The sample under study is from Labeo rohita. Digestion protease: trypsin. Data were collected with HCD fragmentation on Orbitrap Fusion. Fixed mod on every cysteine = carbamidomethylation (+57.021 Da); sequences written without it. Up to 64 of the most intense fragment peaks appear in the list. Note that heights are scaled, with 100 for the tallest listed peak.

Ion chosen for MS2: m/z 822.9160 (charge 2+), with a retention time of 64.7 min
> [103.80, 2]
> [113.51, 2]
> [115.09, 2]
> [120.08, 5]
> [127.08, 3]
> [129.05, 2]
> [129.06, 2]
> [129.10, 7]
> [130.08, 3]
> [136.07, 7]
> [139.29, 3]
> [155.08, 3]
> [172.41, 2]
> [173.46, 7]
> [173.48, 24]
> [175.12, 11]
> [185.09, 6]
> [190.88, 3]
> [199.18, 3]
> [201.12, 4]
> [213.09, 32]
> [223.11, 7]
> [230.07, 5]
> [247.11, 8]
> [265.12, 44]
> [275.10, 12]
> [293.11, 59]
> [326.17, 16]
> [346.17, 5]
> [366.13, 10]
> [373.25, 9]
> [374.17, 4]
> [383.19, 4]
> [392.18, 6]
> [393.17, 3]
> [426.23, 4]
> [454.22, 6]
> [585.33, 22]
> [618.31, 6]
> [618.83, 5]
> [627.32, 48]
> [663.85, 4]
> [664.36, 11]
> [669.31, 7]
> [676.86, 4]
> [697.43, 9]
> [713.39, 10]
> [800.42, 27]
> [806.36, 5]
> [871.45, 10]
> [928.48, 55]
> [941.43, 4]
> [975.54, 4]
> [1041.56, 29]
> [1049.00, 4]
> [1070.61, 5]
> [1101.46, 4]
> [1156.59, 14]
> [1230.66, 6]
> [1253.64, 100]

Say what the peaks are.
175.12 y1 +R | 373.25 y3 +VV | 585.33 y5 +PD | 713.39 y6 +Q | 800.42 y7 +S | 871.45 y8 +A | 928.48 y9 +G | 1041.56 y10 +L | 1156.59 y11 +D | 1253.64 y12 +P | 627.32 y12^2 | 676.86 y13^2 +V | 293.11 b2 +EY | 392.18 b3 +V | 275.10 b2-H2O | 374.17 b3-H2O | 265.12 a2 | 129.06 internal GA | 185.09 internal PD-CO | 213.09 internal PD | 326.17 internal PDL | 454.22 internal PDLGA | 136.07 imm(Y)

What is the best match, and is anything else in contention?
EYVPDLGASQPDVVR (almost certain)

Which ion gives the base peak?
The annotation at m/z 1253.64 is y12, which stands for the last 12 residues (PDLGASQPDVVR), charge 1+.